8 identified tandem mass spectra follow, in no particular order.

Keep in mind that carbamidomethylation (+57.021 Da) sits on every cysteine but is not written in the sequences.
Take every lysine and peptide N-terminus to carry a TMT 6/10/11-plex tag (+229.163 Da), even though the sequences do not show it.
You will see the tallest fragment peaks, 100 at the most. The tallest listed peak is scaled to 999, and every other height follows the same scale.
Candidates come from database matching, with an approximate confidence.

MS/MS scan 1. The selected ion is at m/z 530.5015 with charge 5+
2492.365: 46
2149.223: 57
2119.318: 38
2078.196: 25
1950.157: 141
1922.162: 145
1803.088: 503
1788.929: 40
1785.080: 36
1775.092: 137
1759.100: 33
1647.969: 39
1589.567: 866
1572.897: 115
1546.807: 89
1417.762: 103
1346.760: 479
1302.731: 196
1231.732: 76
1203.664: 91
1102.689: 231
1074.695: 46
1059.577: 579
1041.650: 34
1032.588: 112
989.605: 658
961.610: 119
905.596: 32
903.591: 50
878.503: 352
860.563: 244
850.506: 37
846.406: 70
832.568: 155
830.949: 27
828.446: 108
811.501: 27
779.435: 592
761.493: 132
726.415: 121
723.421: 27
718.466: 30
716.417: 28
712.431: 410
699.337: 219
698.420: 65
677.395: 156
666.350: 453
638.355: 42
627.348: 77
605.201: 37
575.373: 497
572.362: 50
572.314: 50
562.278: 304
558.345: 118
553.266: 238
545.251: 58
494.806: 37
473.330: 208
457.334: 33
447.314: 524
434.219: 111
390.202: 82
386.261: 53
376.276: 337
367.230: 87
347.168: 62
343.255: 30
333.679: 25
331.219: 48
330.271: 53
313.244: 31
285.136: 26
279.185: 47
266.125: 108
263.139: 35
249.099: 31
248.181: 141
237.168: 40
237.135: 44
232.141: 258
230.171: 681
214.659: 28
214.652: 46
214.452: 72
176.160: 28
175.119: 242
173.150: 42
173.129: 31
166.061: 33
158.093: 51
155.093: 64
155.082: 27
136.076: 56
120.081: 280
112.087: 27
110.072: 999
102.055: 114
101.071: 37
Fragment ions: 175.119 (y1 +R); 434.219 (y3 +CV); 562.278 (y4 +Q); 699.337 (y5 +H); 846.406 (y6 +F); 1203.664 (y7 +K); 1302.731 (y8 +V); 1417.762 (y9 +D); 1546.807 (y10 +E); 1788.929 (y12 +EL); 761.493 (b3 +SKS); 860.563 (b4 +V); 989.605 (b5 +E); 1102.689 (b6 +L); 1231.732 (b7 +E); 1346.760 (b8 +D); 723.421 (b9²⁺ +V); 1803.088 (b10 +K); 1950.157 (b11 +F); 158.093 (y1-NH3); 545.251 (y4-NH3); 1785.080 (b10-H2O); 832.568 (a4); 961.610 (a5); 1074.695 (a6); 1775.092 (a10); 1922.162 (a11); 572.362 (int DVK); 101.071 (imm Q); 102.055 (imm E); 110.072 (imm H); 112.087 (imm R-NH3); 120.081 (imm F); 230.171 (intact tag)
Candidate sequences:
1. SKSVELEDVKFHQCVR 0.99
Molecular formula: C108[13C]12H197N28[15N]3O33S
Protein's organism: Homo sapiens

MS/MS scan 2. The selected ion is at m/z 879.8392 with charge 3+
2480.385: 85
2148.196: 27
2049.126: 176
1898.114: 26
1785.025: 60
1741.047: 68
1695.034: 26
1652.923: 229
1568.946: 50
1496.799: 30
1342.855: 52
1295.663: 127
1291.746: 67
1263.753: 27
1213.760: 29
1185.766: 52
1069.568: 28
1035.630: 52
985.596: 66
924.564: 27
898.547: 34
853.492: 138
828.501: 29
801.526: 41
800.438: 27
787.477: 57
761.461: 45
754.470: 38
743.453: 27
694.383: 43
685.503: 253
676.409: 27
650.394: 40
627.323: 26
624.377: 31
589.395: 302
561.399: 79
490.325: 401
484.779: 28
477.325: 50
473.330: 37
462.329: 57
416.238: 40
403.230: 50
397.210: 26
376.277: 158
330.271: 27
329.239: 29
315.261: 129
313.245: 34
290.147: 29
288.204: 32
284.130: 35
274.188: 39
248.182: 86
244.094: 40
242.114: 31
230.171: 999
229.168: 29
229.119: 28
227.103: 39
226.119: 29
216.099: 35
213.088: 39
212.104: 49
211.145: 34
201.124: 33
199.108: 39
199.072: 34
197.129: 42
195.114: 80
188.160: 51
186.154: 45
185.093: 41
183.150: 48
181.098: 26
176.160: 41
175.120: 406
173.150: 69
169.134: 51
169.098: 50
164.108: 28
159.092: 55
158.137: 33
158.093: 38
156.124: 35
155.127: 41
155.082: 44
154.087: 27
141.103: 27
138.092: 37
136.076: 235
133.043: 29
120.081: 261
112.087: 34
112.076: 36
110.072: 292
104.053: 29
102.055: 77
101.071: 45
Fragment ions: 175.120 (y1 +R); 290.147 (y2 +D); 403.230 (y3 +L); 627.323 (y5 +SH); 853.492 (y7 +LL); 1069.568 (y9 +TD); 1295.663 (y11 +PE); 1652.923 (y12 +K); 2049.126 (y16); 2148.196 (y17 +V); 490.325 (b2 +LF); 589.395 (b3 +V); 985.596 (b7); 1342.855 (b8 +K); 1568.946 (b10 +PE); 1785.025 (b12 +TD); 1898.114 (b13 +L); 158.093 (y1-NH3); 315.261 (a1); 462.329 (a2); 561.399 (a3); 397.210 (int PALD); 754.470 (int PALDK); 102.055 (imm E); 110.072 (imm H); 112.087 (imm R-NH3); 120.081 (imm F); 230.171 (intact tag)
Candidate sequences:
1. LFVPALDKPETDLLSHLDR 0.99
Molecular formula: C115[13C]8H199N27[15N]2O34
Protein's organism: Homo sapiens

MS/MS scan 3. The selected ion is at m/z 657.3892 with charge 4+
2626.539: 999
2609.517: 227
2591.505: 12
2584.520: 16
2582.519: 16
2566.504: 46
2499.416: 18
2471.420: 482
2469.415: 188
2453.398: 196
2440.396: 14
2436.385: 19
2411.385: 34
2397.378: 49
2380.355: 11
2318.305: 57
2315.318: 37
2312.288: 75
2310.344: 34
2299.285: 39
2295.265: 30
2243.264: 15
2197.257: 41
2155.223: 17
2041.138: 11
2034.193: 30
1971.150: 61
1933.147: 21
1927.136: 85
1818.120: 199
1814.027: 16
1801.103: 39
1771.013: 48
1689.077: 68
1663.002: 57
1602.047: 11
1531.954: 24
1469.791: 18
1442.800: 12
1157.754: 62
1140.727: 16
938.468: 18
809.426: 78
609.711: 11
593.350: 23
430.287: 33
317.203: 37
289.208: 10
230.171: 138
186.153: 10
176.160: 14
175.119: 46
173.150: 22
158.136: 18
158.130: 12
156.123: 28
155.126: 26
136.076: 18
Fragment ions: 175.119 (y1 +R); 1157.754 (y6); 1602.047 (y8 +SK); 1689.077 (y9 +S); 1818.120 (y10 +E); 1933.147 (y11 +D); 2034.193 (y12 +T); 2197.257 (y13 +Y); 2310.344 (y14 +L); 317.203 (b1 +S); 430.287 (b2 +L); 593.350 (b3 +Y); 809.426 (b5 +TD); 938.468 (b6 +E); 1469.791 (b9 +SSK); 1140.727 (y6-NH3); 1801.103 (y10-NH3); 289.208 (a1); 2626.539 (p); 136.076 (imm Y); 230.171 (intact tag)
Candidate sequences:
1. SLYTDESSKPGKNKR 0.99
Molecular formula: C104[13C]16H200N26[15N]4O34
Protein's organism: Homo sapiens

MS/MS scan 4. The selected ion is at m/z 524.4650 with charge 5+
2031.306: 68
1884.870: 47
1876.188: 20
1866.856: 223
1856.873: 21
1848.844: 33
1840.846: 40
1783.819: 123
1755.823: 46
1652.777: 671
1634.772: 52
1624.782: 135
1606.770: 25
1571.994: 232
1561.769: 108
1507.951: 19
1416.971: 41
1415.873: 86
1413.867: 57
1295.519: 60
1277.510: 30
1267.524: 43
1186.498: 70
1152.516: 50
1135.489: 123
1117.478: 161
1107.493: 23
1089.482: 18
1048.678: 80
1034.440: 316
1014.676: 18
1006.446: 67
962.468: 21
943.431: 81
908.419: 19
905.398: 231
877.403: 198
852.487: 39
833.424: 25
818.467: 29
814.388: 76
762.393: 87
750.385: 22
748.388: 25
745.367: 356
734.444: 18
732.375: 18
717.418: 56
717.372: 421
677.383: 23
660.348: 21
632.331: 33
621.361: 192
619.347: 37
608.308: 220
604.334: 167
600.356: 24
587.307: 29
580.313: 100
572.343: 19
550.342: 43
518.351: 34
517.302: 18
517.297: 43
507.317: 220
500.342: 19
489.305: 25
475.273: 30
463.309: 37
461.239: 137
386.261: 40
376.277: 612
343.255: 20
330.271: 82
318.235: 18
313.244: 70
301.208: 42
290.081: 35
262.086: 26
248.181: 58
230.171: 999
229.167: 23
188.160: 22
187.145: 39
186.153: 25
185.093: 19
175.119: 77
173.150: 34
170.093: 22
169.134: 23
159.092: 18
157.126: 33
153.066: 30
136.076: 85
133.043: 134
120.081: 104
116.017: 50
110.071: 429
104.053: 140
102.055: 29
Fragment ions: 376.277 (y1 +K); 507.317 (y2 +M); 621.361 (y3 +N); 734.444 (y4 +L); 301.208 (b1 +A); 461.239 (b2 +C); 608.308 (b3 +F); 745.367 (b4 +H); 905.398 (b5 +C); 1034.440 (b6 +E); 1135.489 (b7 +T); 1295.519 (b8 +C); 1652.777 (b9 +K); 1783.819 (b10 +M); 1884.870 (b11 +T); 489.305 (y2-H2O); 604.334 (y3-NH3); 717.418 (y4-NH3); 818.467 (y5-NH3); 1117.478 (b7-H2O); 1277.510 (b8-H2O); 1634.772 (b9-H2O); 1866.856 (b11-H2O); 580.313 (a3); 717.372 (a4); 877.403 (a5); 1006.446 (a6); 1107.493 (a7); 1267.524 (a8); 1624.782 (a9); 1755.823 (a10); 1856.873 (a11); 262.086 (int TC); 290.081 (int CE); 619.347 (int TCK); 748.388 (int ETCK); 750.385 (int TCKM); 102.055 (imm E); 104.053 (imm M); 110.071 (imm H); 120.081 (imm F); 133.043 (imm C(cam)); 230.171 (intact tag)
Candidate sequences:
1. ACFHCETCKMTLNMK 0.99
Molecular formula: C102[13C]12H187N26[15N]3O30S5
Protein's organism: Homo sapiens

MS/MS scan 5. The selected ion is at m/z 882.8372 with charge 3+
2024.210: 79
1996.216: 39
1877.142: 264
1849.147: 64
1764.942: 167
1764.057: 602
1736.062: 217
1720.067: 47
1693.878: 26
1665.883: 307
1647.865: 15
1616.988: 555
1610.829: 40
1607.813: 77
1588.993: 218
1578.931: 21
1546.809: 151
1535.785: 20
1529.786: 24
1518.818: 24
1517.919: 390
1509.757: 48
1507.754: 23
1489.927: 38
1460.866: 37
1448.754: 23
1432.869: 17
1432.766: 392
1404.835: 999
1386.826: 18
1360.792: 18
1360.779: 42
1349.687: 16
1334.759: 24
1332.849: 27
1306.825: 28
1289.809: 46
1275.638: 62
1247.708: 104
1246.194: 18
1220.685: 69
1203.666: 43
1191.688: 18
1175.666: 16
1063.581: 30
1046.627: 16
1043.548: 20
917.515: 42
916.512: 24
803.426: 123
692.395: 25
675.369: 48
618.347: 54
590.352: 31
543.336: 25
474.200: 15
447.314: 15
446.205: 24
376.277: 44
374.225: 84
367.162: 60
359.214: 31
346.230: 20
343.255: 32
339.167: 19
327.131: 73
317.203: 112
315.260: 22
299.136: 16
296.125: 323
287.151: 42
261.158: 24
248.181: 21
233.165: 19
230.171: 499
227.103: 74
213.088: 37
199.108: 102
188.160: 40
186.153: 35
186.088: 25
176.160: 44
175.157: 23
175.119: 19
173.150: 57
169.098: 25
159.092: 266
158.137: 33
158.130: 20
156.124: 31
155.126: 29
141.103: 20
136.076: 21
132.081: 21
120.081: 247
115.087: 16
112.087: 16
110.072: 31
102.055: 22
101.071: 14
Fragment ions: 376.277 (y1 +K); 447.314 (y2 +A); 343.255 (b1 +I); 543.336 (b3 +AE); 1043.548 (b7); 315.260 (a1); 101.071 (imm Q); 102.055 (imm E); 230.171 (intact tag)
Candidate sequences:
1. IAELEEELVCVQKEAAK 0.90
Molecular formula: C108[13C]12H203N24[15N]3O36S
Protein's organism: Homo sapiens

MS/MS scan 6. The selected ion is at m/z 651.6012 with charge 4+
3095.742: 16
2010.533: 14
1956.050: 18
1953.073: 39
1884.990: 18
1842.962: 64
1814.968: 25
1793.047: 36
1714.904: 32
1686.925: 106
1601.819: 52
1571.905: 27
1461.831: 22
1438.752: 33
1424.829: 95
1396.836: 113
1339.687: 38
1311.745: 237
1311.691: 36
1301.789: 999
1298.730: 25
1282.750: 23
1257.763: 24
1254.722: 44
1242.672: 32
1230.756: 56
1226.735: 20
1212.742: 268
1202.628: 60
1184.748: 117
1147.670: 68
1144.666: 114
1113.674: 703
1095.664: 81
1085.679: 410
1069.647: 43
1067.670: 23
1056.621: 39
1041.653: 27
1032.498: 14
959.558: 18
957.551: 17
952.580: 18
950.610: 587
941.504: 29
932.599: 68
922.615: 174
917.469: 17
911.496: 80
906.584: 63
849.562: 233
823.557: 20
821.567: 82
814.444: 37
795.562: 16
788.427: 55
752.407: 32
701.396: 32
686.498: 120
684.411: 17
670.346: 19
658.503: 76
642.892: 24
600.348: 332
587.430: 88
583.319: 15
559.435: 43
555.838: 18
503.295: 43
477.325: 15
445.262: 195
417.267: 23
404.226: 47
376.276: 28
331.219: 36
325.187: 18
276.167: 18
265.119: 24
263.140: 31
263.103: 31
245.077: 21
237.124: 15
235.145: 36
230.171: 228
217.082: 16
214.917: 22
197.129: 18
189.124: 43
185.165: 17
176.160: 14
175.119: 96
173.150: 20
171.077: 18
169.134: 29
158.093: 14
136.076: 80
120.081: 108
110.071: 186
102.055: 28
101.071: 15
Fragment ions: 175.119 (y1 +R); 276.167 (y2 +T); 404.226 (y3 +Q); 503.295 (y4 +V); 600.348 (y5 +P); 701.396 (y6 +T); 788.427 (y7 +S); 917.469 (y8 +E); 1032.498 (y9 +D); 331.219 (b1 +T); 445.262 (b2 +N); 555.838 (b7²⁺); 1254.722 (b9 +GS); 1311.745 (b10 +G); 1424.829 (b11 +I); 1571.905 (b12 +F); 1686.925 (b13 +D); 158.093 (y1-NH3); 583.319 (y5-NH3); 1884.990 (b15-H2O); 417.267 (a2); 1226.735 (a9); 1396.836 (a11); 101.071 (imm Q); 102.055 (imm E); 120.081 (imm F); 230.171 (intact tag)
Candidate sequences:
1. TNPPGGKGSGIFDESTPVQTR 0.99
Molecular formula: C107[13C]8H185N29[15N]2O37
Protein's organism: Homo sapiens

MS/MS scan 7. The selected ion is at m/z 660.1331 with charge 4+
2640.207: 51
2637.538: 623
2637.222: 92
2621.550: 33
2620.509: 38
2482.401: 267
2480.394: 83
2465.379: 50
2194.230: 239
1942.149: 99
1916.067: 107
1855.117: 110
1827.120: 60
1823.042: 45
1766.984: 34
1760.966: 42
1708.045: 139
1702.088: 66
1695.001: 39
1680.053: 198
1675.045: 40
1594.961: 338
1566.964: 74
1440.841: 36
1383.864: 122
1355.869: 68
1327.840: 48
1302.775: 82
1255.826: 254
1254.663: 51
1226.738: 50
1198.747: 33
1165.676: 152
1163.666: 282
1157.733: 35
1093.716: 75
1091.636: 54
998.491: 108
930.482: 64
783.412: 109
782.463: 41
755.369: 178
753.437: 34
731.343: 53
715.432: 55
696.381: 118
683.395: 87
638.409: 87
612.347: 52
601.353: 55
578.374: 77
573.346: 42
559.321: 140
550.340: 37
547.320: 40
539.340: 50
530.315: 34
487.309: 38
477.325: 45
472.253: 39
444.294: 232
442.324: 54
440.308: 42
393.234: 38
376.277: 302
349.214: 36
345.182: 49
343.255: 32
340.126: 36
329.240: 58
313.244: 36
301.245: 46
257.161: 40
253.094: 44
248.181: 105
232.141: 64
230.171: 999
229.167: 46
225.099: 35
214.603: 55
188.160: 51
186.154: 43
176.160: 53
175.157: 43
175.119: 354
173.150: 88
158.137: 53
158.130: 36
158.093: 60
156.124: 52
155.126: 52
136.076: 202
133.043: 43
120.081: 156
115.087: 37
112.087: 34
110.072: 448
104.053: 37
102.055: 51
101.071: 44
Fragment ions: 175.119 (y1 +R); 444.294 (y4 +AVV); 559.321 (y5 +D); 696.381 (y6 +H); 783.412 (y7 +S); 930.482 (y8 +F); 1254.663 (y11 +PNL); 393.234 (b1 +Y); 1383.864 (b5); 1594.961 (b7 +PN); 1708.045 (b8 +L); 1855.117 (b9 +F); 1942.149 (b10 +S); 2194.230 (b12 +HD); 158.093 (y1-NH3); 257.161 (y2-NH3); 1355.869 (a5); 1566.964 (a7); 1680.053 (a8); 1827.120 (a9); 340.126 (int SHD); 102.055 (imm E); 110.072 (imm H); 112.087 (imm R-NH3); 120.081 (imm F); 136.076 (imm Y); 230.171 (intact tag)
Candidate sequences:
1. YFKKEPNLFSHDAVVR 0.99
Molecular formula: C115[13C]12H196N27[15N]3O30
Protein's organism: Homo sapiens

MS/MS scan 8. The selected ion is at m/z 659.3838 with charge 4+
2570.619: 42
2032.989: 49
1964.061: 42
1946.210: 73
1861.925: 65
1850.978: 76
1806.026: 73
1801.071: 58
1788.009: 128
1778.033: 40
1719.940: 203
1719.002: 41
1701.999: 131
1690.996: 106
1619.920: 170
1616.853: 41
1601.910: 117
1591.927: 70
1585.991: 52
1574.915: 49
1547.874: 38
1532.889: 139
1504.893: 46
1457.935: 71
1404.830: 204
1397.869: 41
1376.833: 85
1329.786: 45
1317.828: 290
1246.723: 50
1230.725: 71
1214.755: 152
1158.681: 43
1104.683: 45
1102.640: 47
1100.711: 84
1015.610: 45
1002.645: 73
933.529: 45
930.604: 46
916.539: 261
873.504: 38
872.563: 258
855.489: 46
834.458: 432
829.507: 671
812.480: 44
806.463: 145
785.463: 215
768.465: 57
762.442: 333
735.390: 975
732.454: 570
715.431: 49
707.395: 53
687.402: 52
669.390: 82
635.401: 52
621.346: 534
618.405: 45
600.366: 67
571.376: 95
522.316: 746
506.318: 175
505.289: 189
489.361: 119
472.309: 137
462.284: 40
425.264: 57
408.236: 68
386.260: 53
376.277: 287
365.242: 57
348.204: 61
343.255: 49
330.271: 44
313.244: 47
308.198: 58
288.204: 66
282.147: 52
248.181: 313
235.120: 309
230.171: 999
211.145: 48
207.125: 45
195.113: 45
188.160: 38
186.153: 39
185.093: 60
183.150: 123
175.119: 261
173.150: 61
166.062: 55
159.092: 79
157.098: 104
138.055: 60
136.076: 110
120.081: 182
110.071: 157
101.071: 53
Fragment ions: 175.119 (y1 +R); 288.204 (y2 +L); 425.264 (y3 +H); 522.316 (y4 +P); 635.401 (y5 +I); 732.454 (y6 +P); 829.507 (y7 +P); 916.539 (y8 +S); 1015.610 (y9 +V); 1102.640 (y10 +S); 1701.999 (y13 +NKQ); 1801.071 (y14 +V); 506.318 (b2 +YL); 621.346 (b3 +D); 735.390 (b4 +N); 834.458 (b5 +V); 933.529 (b6 +V); 1404.830 (b8 +NK); 1532.889 (b9 +Q); 1619.920 (b10 +S); 1719.002 (b11 +V); 1806.026 (b12 +S); 408.236 (y3-NH3); 505.289 (y4-NH3); 715.431 (y6-NH3); 812.480 (y7-NH3); 1601.910 (b10-H2O); 1788.009 (b12-H2O); 365.242 (a1); 707.395 (a4); 806.463 (a5); 1376.833 (a8); 1504.893 (a9); 1591.927 (a10); 1690.996 (a11); 1778.033 (a12); 157.098 (int SP-CO); 183.150 (int PI-CO); 185.093 (int SP); 195.113 (int PP); 207.125 (int PH-CO); 211.145 (int PI); 235.120 (int PH); 282.147 (int SPP); 308.198 (int PPI); 348.204 (int IPH); 472.309 (int NK); 571.376 (int VNK); 600.366 (int NKQ); 687.402 (int NKQS); 101.071 (imm Q); 110.071 (imm H); 136.076 (imm Y); 230.171 (intact tag)
Candidate sequences:
1. YLDNVVNKQSVSPPIPHLR 0.98
Molecular formula: C114[13C]8H198N30[15N]2O32
Protein's organism: Homo sapiens

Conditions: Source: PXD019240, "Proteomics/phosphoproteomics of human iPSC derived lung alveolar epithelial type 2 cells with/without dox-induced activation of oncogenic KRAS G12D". The sample originates from Homo sapiens. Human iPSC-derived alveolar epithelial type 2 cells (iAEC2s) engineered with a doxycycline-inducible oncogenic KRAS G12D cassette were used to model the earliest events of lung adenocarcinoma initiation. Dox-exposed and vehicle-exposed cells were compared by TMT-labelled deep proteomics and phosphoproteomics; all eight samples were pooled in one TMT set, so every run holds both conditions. Protease for the digest: trypsin. MS used: Q Exactive HF-X. Multiply charged fragments may be listed at their singly charged m/z, since the data were charge-deconvoluted.